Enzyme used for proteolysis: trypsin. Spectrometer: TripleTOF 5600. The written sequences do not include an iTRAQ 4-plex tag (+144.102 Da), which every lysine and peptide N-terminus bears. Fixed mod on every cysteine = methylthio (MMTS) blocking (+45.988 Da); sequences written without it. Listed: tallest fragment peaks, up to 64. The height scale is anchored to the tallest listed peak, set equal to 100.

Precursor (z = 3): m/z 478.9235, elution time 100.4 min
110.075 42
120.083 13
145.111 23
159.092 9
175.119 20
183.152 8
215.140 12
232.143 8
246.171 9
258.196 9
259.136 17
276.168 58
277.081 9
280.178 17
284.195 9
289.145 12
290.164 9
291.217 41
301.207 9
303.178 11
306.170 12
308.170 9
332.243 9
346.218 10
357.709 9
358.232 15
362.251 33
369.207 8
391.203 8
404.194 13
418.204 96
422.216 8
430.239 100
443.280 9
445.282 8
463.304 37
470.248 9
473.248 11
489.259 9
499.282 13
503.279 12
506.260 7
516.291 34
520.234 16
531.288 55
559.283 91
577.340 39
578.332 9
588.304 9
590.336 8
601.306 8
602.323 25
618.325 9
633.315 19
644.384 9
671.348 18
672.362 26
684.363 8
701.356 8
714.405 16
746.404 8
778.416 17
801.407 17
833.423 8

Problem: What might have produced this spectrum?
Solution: SADLASIIEDTR
Match confidence: 99%

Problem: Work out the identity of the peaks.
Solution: 175.119 = y1; 276.168 = y2; 520.234 = y4; 633.315 = y5; 746.404 = y6; 833.423 = y7; 232.143 = b1; 303.178 = b2; 418.204 = b3; 531.288 = b4; 602.323 = b5; 259.136 = y2-17; 671.348 = b6-18; 473.248 = p-17(3+)

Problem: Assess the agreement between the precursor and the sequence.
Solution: Against the calculated m/z of 478.9234, the error is +0.2 ppm.

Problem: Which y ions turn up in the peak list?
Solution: y1, y2, y4, y5, y6 and y7.

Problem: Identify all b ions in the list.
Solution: b1, b2, b3, b4 and b5.